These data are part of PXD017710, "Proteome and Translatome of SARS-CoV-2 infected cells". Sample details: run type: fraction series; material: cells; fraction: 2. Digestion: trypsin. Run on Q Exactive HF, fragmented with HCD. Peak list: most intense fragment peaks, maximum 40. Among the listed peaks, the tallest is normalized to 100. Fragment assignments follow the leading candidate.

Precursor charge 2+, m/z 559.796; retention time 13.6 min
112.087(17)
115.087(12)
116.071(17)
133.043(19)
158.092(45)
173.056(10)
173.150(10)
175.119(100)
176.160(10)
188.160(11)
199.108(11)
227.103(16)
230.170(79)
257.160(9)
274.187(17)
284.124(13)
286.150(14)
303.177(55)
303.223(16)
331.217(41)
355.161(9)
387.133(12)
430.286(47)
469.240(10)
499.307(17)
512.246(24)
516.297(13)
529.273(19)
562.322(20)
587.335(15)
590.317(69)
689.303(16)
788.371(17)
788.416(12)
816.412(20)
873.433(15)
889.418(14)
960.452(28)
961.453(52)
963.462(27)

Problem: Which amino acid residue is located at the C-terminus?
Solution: R = arginine.

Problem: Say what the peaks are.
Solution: {"y(1) +R": 175.12, "y(3) +GA": 303.18, "y(5) +PE": 529.27, "y(6) +C[Carbamidomethyl]": 689.30, "y(7) +V": 788.37, "b(1) +[TMT6plex]-T": 331.22, "b(2) +V": 430.29, "b(3) +C[Carbamidomethyl]": 590.32, "b(5) +PE": 816.41, "b(6) +G": 873.43, "y(1)-NH3": 158.09, "y(3)-NH3": 286.15, "y(5)-NH3": 512.25, "a(1)": 303.22, "a(3)": 562.32, "a(5)": 788.42, "internal PE-CO": 199.11, "internal PE": 227.10, "internal PEG": 284.12, "internal PEGA": 355.16, "internal C[Carbamidomethyl]PE": 387.13, "Imm-R-NH3": 112.09, "Imm-C(cam)": 133.04, "whole tag": 230.17}

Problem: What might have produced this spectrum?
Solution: [TMT6plex]-TVC[Carbamidomethyl]PEGAR [99%]

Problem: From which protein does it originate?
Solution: Epidermal growth factor receptor kinase substrate 8 (EPS8, Q12929), residues 765 to 772.

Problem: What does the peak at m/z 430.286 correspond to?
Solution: m/z 430.286 corresponds to b(2), i.e. the first 2 residues (TV), charge 1+.

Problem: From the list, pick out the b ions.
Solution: b1, b2, b3, b5 and b6.